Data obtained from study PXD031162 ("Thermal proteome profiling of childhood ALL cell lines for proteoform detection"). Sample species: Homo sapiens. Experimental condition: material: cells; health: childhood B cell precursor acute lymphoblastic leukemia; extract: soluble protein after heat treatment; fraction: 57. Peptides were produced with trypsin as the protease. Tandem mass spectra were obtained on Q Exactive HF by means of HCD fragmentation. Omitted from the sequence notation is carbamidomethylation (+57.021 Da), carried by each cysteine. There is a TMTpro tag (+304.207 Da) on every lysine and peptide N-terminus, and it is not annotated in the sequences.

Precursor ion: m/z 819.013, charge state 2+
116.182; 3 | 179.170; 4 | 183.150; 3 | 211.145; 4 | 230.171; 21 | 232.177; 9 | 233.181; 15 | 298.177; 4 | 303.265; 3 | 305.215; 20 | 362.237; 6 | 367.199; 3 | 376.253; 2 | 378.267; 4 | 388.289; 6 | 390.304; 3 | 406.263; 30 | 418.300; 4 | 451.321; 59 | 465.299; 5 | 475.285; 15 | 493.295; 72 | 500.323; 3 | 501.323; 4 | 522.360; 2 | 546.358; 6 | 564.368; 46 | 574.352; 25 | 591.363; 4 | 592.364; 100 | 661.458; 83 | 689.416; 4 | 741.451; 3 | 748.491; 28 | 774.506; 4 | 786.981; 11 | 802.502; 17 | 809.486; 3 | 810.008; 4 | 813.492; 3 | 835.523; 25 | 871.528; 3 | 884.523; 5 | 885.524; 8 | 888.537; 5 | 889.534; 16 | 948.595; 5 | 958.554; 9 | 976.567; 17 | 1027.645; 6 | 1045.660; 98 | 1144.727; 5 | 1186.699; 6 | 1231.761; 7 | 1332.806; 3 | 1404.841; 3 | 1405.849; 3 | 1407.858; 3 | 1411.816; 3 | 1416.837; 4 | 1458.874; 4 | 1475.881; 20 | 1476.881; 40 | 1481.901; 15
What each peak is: b3 at 592.364, y7 at 1045.660, y3 at 661.458, b2 at 493.295, y1 at 451.321, a3 at 564.368, b1 at 406.263, y4 at 748.491, y5 at 835.523, b3-H2O at 574.352, tag ion at 305.215, b7 at 976.567, b5 at 802.502, b6 at 889.534, b2-H2O at 475.285, b7-H2O at 958.554, y9 at 1231.761, y7-H2O at 1027.645, b9 at 1186.699, y8 at 1144.727, a2 at 465.299, a1 at 378.267, a5 at 774.506, p-H2O++ at 810.008, b4 at 689.416, internal PL at 211.145, internal PLS at 298.177, b6-H2O at 871.528, internal PL-CO at 183.150
Best match: TSVPLSSPLK, probability 99%
Theoretical neutral mass: 1636.0057 Da
Share of listed intensity explained: 75%
Backbone bonds with an ion: 8 of 9
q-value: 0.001
Protein match: Ganglioside GM2 activator (GM2A, P17900)
Residues: 72-81
Measured neutral mass: 1636.011 Da
Peptide ends: one end was not made by the enzyme
Residues the ladder does not order: P8-L9